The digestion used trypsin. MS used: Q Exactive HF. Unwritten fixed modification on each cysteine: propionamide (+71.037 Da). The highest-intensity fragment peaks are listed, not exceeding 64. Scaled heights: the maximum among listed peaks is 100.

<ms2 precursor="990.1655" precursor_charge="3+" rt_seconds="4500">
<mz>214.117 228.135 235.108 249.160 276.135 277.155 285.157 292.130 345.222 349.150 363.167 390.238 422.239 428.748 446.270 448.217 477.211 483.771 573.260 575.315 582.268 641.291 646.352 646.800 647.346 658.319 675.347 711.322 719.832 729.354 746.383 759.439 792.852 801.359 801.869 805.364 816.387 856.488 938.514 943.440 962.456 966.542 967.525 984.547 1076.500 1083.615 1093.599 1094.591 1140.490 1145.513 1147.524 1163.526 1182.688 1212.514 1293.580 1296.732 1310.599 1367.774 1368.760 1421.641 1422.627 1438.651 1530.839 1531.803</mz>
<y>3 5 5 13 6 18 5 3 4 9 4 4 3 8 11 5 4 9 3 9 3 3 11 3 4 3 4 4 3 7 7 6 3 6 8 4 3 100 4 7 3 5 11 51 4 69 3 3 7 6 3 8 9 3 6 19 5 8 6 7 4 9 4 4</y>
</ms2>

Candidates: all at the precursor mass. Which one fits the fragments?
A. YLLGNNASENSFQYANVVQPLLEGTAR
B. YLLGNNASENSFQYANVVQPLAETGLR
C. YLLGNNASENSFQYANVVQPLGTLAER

Which one? B, YLLGNNASENSFQYANVVQPLAETGLR. The b and y ion matches total 19 for A, 22 for B and 19 for C.

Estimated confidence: confident
Marked peaks: internal-NV 214.117, internal-VQ 228.135, internal-SF 235.108, a2 249.160, internal-FQ 276.135, b2 277.155, internal-LGN 285.157, internal-QY 292.130, y3 345.222, internal-NSF 349.150, internal-SFQ 363.167, b3 390.238, y8^2 428.748, y4 446.270, internal-YANV 448.217, internal-NSFQ 477.211, y9-H2O^2 483.771, y5 575.315, y6 646.352, a6 647.346, b6-NH3 658.319, b6 675.347, b7-NH3 729.354, b7 746.383, y7 759.439, b8-NH3 816.387, y8 856.488, b9 962.456, y9-H2O 966.542, y9-NH3 967.525, y9 984.547, b10 1076.500, y10 1083.615, b11-H2O 1145.513, b11 1163.526, y11 1182.688, b12-NH3 1293.580, y12 1296.732, b12 1310.599, y13 1367.774, b13-NH3 1421.641, b13 1438.651, y14 1530.839